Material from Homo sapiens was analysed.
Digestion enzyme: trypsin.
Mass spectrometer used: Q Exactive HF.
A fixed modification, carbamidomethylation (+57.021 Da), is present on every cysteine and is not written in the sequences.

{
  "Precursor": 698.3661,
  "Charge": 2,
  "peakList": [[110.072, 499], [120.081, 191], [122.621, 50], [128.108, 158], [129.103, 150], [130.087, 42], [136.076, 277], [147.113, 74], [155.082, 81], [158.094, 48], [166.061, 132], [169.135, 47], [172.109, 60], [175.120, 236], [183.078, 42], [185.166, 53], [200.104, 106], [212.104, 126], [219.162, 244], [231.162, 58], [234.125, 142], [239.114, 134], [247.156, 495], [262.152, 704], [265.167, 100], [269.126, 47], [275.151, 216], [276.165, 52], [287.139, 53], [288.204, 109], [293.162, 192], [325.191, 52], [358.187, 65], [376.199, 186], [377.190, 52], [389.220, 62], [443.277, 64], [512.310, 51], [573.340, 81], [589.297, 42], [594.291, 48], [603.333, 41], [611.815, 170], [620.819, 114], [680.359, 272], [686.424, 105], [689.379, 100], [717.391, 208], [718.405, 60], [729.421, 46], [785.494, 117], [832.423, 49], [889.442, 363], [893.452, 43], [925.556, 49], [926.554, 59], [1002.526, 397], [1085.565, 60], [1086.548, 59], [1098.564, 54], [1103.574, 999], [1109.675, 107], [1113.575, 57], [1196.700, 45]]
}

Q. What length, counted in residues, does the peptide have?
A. Length: 12 residues.

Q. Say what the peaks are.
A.
y1: 175.120
y2: 262.152
y6: 717.391
y7: 832.423
y8: 889.442
y9: 1002.526
y10: 1103.574
y11(2+): 620.819
b2: 293.162
y1-NH3: 158.094
y10-H2O: 1085.565
y10-NH3: 1086.548
y11-H2O(2+): 611.815
b2-H2O: 275.151
b3-H2O: 376.199
a1: 128.108
a2: 265.167
internal HT: 239.114
imm H: 110.072

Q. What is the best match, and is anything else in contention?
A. (+42.01)-LHTLGDNLLDSR
Reliability: probable
Alternative assignments: n/a

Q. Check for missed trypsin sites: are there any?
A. No site was missed.

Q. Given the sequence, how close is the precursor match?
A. The m/z calculates to 698.3650, so the error is +1.6 ppm.

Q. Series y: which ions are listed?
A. y1, y2, y6, y7, y8, y9, y10 and y11.